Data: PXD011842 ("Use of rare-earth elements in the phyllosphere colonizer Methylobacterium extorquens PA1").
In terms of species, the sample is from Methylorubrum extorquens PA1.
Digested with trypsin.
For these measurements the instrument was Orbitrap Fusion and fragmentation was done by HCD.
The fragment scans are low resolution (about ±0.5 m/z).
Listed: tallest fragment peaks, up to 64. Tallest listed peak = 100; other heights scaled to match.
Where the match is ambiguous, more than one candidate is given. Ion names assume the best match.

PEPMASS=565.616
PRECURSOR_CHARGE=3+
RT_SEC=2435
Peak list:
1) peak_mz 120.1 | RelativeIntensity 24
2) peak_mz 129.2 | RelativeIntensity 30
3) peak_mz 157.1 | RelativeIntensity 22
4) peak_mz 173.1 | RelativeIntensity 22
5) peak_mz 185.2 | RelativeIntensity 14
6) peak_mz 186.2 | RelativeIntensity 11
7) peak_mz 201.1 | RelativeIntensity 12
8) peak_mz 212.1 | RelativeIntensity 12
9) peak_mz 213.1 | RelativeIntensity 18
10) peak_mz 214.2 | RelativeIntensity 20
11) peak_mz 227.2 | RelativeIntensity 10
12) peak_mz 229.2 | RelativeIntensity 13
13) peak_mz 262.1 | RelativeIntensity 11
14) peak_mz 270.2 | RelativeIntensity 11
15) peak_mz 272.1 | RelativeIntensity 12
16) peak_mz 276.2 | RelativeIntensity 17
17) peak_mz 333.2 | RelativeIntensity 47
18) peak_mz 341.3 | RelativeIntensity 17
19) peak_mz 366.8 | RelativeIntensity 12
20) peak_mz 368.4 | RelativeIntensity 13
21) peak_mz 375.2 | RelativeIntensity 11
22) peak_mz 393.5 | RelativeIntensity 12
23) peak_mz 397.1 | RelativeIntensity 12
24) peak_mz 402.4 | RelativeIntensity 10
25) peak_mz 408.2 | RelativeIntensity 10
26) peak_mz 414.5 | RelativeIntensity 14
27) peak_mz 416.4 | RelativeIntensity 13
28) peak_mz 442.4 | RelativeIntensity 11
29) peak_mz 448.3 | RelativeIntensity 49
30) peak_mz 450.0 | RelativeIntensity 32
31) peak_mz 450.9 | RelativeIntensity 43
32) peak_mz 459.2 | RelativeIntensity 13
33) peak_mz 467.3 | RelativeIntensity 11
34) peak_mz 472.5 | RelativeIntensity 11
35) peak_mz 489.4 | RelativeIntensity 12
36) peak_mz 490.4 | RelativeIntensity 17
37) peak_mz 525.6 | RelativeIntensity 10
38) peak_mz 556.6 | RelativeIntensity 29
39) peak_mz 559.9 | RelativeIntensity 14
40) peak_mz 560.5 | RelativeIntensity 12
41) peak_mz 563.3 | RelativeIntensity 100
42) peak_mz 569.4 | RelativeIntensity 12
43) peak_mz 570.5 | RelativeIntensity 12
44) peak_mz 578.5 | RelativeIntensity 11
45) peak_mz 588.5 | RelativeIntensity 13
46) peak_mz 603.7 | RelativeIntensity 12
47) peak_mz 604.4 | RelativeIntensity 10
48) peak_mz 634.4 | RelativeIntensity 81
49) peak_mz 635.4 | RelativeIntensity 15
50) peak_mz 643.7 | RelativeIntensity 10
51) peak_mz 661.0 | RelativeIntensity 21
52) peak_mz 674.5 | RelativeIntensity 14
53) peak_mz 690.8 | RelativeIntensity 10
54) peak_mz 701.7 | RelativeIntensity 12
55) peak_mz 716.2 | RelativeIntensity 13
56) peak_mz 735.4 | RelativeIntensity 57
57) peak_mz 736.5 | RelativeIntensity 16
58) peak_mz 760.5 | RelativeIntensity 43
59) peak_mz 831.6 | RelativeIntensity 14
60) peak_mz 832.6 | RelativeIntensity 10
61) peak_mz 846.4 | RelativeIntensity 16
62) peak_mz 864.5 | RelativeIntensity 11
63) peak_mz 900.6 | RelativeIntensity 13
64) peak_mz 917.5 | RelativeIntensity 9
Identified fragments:
563.3,y5
634.4,y6
735.4,y7
448.3,y4
333.2,y3
760.5,b7
120.1,F immonium
157.1,y1-18
661.0,y13^2+
276.2,b2
736.5,y7 13C
635.4,y6 13C
831.6,b8
559.9,p-18^3+
588.5,b5
368.4,y7^2+
416.4,b8^2+
489.4,b4
262.1,y2
864.5,y8
Candidates, best first:
#1 FKVNVTAAETADDASR	0.99
Explained intensity: 48%
Precursor neutral mass: 1693.826 Da
Residues the ladder does not order: F1-K2, T6-A7, S15-R16